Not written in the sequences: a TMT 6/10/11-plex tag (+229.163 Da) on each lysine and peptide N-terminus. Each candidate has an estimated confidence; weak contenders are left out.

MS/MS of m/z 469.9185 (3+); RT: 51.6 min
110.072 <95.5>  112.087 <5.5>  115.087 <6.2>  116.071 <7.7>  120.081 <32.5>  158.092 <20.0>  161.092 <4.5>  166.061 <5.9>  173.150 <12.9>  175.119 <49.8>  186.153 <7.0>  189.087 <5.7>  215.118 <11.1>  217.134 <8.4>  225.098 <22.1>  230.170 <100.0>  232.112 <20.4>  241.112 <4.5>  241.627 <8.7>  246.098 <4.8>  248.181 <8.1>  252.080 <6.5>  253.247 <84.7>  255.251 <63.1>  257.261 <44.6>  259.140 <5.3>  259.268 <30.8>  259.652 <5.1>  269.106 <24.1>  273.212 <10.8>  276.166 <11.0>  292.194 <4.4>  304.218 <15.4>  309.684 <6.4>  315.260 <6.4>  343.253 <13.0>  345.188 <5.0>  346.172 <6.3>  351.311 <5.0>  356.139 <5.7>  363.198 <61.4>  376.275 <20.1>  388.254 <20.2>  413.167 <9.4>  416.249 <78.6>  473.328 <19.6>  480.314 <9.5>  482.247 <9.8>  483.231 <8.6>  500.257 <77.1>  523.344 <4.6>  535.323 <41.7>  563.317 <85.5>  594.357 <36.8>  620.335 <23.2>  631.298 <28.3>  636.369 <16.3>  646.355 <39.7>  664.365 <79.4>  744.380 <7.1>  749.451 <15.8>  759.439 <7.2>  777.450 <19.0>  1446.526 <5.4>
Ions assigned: cleaved tag (230.170), imm H (110.072), b2 (563.317), b3 (664.365), b1 (416.249), y4 (500.257), y3 (363.198), y1 (175.119), a2 (535.323), b3-H2O (646.355), imm F (120.081), y5 (631.298), int MH (269.106), int HS (225.098), a1 (388.254), y1-NH3 (158.092), b4 (777.450), a3 (636.369), a4 (749.451), y2 (276.166), y4-H2O (482.247), y4-H2O++ (241.627), y4-NH3 (483.231), b4-H2O (759.439), y6 (744.380), y3-NH3 (346.172), int ST (189.087), int MHS (356.139), imm R-NH3 (112.087), y2-NH3 (259.140), y3-H2O (345.188), int ST-CO (161.092), int MH-CO (241.112)
Peptide matches:
- WFTLMHSTR (99%)
Chemical formula: C62[13C]4H99N16[15N]O15S
Calculated mass: 1406.7332 Da
Mass error: +0.3 ppm
Intensity explained: 66%
Backbone bonds with an ion: 8 of 8
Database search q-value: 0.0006
From protein: Poly [ADP-ribose] polymerase (KIW84_074439, A0A9D4VTX5)
Species: Pisum sativum
Measured neutral mass: 1406.734 Da
Residues whose order the peaks leave open: none

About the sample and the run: The sample comes from Lathyrus oleraceus subsp. oleraceus. Sample conditions: material: seed protein isolate. The proteins had been digested by trypsin. The instrument in this experiment was Q Exactive.